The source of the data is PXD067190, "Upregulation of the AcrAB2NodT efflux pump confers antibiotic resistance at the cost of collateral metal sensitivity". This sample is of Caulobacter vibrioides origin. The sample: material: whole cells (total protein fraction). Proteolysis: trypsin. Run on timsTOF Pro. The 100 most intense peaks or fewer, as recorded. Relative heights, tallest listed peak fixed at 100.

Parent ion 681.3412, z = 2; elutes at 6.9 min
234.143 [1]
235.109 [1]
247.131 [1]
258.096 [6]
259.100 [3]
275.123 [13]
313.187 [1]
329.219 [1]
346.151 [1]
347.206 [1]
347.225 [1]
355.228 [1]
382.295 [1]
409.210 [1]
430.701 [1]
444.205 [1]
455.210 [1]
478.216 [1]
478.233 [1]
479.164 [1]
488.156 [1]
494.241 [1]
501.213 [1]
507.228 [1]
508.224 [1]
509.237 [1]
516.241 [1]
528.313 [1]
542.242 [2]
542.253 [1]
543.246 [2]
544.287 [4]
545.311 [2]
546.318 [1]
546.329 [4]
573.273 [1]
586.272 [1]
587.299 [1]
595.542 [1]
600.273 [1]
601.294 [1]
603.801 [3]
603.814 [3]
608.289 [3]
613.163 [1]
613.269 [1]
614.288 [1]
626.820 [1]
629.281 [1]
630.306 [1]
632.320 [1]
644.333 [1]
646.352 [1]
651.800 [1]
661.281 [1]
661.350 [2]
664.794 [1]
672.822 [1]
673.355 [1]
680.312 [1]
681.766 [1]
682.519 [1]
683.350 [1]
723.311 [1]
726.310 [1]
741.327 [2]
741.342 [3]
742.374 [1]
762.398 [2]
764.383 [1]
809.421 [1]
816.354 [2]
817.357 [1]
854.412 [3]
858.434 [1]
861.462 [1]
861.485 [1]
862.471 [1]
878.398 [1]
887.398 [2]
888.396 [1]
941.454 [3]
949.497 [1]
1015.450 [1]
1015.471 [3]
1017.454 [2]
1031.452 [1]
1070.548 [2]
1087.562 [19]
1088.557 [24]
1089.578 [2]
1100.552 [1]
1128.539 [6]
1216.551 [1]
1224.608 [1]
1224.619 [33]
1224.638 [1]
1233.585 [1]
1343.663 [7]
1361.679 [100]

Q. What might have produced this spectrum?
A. HHPEVTDAQISK (confident, 99%)

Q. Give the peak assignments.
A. y2 (234.143) | y3 (347.225) | y5 (546.329) | y6 (661.350) | y7 (762.398) | y8 (861.462) | y10 (1087.562) | y10^2+ (544.287) | y11 (1224.619) | b2 (275.123) | b4 (501.213) | b7 (816.354) | b8 (887.398) | b8^2+ (444.205) | b9 (1015.471) | b9^2+ (508.224) | b10 (1128.539) | b11^2+ (608.289) | y3-18 (329.219) | y5-18 (528.313) | y6-17 (644.333) | y10-17 (1070.548) | y11-18^2+ (603.814) | a2 (247.131) | a10 (1100.552) | precursor-17^2+ (672.822) | precursor (1361.679) | int. AQI (313.187) | int. PEVTD (542.242) | b7 13C (817.357) | b8 13C (888.396) | y10 13C (1088.557)

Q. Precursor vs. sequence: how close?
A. The m/z should be 681.3440 in theory, so the error is -4.2 ppm.